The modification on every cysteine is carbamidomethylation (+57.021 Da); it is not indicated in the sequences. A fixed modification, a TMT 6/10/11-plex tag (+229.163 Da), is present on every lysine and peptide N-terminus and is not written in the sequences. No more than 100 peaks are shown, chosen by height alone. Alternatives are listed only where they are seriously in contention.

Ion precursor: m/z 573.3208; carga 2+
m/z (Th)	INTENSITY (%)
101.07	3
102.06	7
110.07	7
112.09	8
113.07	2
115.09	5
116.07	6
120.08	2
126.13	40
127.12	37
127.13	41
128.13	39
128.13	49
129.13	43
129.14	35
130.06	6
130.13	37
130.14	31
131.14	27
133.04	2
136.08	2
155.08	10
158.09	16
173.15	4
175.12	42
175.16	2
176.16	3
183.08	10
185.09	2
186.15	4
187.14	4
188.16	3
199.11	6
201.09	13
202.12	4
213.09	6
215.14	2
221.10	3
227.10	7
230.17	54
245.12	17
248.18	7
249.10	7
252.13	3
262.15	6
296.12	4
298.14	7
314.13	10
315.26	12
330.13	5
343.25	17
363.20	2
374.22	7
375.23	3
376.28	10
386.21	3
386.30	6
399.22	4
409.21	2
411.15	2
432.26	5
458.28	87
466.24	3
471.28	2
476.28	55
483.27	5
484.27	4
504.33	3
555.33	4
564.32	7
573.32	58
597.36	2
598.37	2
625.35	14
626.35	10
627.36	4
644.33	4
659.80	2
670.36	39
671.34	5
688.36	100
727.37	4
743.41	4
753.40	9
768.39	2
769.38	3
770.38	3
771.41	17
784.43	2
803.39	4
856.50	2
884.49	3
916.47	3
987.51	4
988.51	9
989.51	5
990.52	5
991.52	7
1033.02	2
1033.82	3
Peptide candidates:
  LDPDTISR [99%]
Mods: only the fixed ones
Calculated monoisotopic mass: 1144.6291 Da
Error: -1.8 ppm
Intensity explained: 77%
Source protein: Prolyl 4-hydroxylase subunit alpha-2 (P4ha2, Q60716)
Protein positions: 147-154
Order taken from the database: none
Fragment ions:
* 112.09 = immonium R-NH3
* 126.13 = reporter
* 127.12 = reporter
* 127.13 = reporter
* 128.13 = reporter
* 128.13 = reporter
* 129.13 = reporter
* 129.14 = reporter
* 130.13 = reporter
* 130.14 = reporter
* 131.14 = reporter
* 158.09 = y1-NH3
* 175.12 = y1
* 185.09 = int DP-CO
* 187.14 = int TI-CO
* 213.09 = int DP
* 215.14 = int TI
* 230.17 = whole tag
* 245.12 = y2-NH3
* 262.15 = y2
* 296.12 = int PDT-H2O
* 314.13 = int PDT
* 315.26 = a1
* 343.25 = b1
* 458.28 = b2
* 476.28 = y4
* 555.33 = b3
* 564.32 = p-H2O^2
* 573.32 = p^2
* 670.36 = b4
* 671.34 = y6-NH3
* 688.36 = y6
* 743.41 = a5
* 753.40 = b5-H2O
* 771.41 = b5
* 803.39 = y7
* 856.50 = a6
* 884.49 = b6
Probably mixed in: SGPPGPPGAPGMPPGGR [z=3] - b2 374.22, y4 386.21, b3 471.28, y5 483.27, b5 625.35, y8 768.39

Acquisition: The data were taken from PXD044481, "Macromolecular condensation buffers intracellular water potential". The sample comes from Mus musculus. The sample: material: primary lung fibroblasts; tmt channels: control, hypoosmotic, hyperosmotic, low temperature, high temperature (duplicates) mixed in one run. Protein cleavage by trypsin. Fragmentation by HCD; spectra measured on Q Exactive.